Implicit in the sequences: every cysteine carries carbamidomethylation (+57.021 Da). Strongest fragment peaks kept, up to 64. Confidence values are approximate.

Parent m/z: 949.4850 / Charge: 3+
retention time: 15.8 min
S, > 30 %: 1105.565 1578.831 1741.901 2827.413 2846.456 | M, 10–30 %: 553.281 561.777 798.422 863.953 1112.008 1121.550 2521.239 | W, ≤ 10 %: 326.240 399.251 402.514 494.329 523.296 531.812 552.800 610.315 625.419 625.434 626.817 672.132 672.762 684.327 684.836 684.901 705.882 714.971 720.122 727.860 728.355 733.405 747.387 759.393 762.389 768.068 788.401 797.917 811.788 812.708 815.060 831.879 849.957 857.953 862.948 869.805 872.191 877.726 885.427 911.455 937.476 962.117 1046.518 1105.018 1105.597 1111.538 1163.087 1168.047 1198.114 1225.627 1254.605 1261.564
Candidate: unassigned

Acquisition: Protein digestion was performed with trypsin. MS instrument: timsTOF Pro | fragmentation: CID.